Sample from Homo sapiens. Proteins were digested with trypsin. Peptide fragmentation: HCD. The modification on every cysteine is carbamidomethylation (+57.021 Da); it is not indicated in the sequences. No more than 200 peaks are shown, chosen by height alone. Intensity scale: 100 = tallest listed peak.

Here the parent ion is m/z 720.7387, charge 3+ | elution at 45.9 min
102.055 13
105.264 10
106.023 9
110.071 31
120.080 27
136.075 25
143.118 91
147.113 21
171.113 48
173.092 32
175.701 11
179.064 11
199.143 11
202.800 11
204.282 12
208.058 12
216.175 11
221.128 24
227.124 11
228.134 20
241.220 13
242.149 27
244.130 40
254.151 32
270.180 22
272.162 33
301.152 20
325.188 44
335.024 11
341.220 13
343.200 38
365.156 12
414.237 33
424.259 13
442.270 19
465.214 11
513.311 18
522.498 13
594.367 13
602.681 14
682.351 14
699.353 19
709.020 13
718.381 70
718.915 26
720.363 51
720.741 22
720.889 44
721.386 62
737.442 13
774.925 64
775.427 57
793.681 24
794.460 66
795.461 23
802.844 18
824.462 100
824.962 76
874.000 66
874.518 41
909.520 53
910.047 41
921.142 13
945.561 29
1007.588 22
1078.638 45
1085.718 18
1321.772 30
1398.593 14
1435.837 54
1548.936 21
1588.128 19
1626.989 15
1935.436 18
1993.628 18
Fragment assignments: 147.113 = y1, 737.442 = y6, 794.460 = y7, 1007.588 = y9, 718.381 = y14++, 774.925 = y15++, 824.462 = y16++, 874.000 = y17++, 909.520 = y18++, 171.113 = b2, 272.162 = b3, 343.200 = b4, 414.237 = b5, 513.311 = b6, 254.151 = b3-H2O, 325.188 = b4-H2O, 594.367 = b7-H2O, 143.118 = a2, 720.741 = precursor+++, 173.092 = int(TA), 199.143 = int(VV), 228.134 = int(IN), 242.149 = int(AAV), 244.130 = int(TAA), 270.180 = int(AVV), 341.220 = int(AAVV), 136.075 = imm(Y), 775.427 = y15++ isotope, 795.461 = y7 isotope, 824.962 = y16++ isotope
Likeliest peptide: GITAAVVINGSVANVGGTLRYK (prob. 90%)
Mods: none
Elemental formula: C95H162N28O29
Monoisotopic mass: 2159.2063 Da
Error: -5.5 ppm
Matched intensity: 55%
Backbone bonds with an ion: 11 of 21
Organism: Homo sapiens
Neutral mass: 2159.194 Da
Order taken from the database: G1-I2, N9-A13, N14-V15, G17-Y21